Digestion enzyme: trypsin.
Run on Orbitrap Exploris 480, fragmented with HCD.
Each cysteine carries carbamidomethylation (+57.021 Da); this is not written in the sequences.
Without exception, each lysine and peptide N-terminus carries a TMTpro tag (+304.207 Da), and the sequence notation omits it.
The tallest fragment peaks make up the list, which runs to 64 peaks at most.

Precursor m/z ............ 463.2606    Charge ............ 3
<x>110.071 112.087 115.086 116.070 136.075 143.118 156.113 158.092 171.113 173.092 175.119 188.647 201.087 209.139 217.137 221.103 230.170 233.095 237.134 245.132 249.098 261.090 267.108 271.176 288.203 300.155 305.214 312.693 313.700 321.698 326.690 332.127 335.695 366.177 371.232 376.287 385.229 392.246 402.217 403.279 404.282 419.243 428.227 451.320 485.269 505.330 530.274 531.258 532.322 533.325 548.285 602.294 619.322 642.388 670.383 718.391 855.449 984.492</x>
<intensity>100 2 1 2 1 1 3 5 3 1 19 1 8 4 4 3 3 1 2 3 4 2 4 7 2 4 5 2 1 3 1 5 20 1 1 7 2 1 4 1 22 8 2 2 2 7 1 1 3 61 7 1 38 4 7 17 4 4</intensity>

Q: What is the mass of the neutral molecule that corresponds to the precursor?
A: It comes to 1386.760 Da, via (m/z − 1.00728) × 3.

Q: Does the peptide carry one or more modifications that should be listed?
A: Negative.

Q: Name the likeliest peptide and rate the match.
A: VEHVAEMLR
Confidence: 0.99

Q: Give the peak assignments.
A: Imm-H at 110.071; Imm-R-NH3 at 112.087; internal-VA-CO at 143.118; y1-NH3 at 158.092; internal-VA at 171.113; internal-AE-CO at 173.092; y1 at 175.119; internal-AE at 201.087; internal-HV-CO at 209.139; internal-ML-CO at 217.137; internal-EM-CO at 233.095; internal-HV at 237.134; internal-ML at 245.132; internal-EH-H2O at 249.098; internal-EM at 261.090; internal-EH at 267.108; y2-NH3 at 271.176; y2 at 288.203; internal-VAE at 300.155; intact tag at 305.214; b3-H2O^2 at 326.690; internal-AEM at 332.127; b3^2 at 335.695; internal-EHV at 366.177; a1 at 376.287; b4^2 at 385.229; y3-NH3 at 402.217; b1 at 404.282; y3 at 419.243; y7^2 at 428.227; b6^2 at 485.269; a2 at 505.330; y4-H2O at 530.274; y4-NH3 at 531.258; b2 at 533.325; y4 at 548.285; y5-NH3 at 602.294; y5 at 619.322; a3 at 642.388; b3 at 670.383; y6 at 718.391; y7 at 855.449; y8 at 984.492